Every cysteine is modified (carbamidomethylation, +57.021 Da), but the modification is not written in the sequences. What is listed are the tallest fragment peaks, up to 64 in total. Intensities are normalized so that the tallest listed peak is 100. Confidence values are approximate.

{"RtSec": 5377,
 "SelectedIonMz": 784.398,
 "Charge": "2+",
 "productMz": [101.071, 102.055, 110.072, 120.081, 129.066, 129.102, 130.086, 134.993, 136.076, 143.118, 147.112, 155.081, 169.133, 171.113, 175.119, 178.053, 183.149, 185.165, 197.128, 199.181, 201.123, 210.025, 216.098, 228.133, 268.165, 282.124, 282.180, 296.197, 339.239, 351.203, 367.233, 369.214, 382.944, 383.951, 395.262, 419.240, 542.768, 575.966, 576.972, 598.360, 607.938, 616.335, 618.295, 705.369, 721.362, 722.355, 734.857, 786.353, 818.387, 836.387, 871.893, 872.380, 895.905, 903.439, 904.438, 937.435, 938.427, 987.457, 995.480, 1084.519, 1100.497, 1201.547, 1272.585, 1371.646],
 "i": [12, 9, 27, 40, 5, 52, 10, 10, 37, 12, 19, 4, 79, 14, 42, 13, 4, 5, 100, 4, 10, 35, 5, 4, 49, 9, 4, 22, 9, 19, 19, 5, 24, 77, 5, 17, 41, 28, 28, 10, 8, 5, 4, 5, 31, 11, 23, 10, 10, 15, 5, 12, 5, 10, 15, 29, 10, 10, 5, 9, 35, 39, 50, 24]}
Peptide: VPVATYTN[+0.9840]SSQPFR
Certainty: 0.85
Other possibilities: another sequence or form (0.15)
Modified residues: deamidation on N8
Elemental formula: C70H106N18O23
Calculated mass: 1566.7678 Da
Matched intensity: 55%
Peak identities: {"b2": 197.128, "a2": 169.133, "y11": 1272.585, "int(PVA)": 268.165, "y1": 175.119, "Imm-F": 120.081, "y10": 1201.547, "Imm-Y": 136.076, "y9": 1100.497, "y6": 721.362, "y8": 937.435, "y12": 1371.646, "y13²⁺": 734.857, "b3": 296.197, "b4": 367.233, "y3": 419.240, "y7": 836.387, "int(VA)": 171.113, "int(VA-CO)": 143.118, "Imm-Q": 101.071, "y7-H2O": 818.387, "a4": 339.239, "int(PVAT)": 369.214, "int(SQ)": 216.098}

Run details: The sample under study is from Homo sapiens. The study explains cell-type-specific proliferative responses to erythropoietin through the abundance of AKT and ERK pathway proteins, combining quantitative measurements with mathematical modelling. This dataset is a label-free, proteome-wide quantification of unstimulated primary human erythroid progenitor (CFU-E) cells from three healthy donors. Copy numbers were estimated with the proteomic ruler method to parameterise the model. Sample details: strain: primary erythroid progenitor (CFU-E) cells; material: whole cell lysate; clinical group: healthy donor; treatment: unstimulated, growth factor deprived; method: label-free LC-MS/MS, Q Exactive. Protease: trypsin. The peptide ions were fragmented by HCD.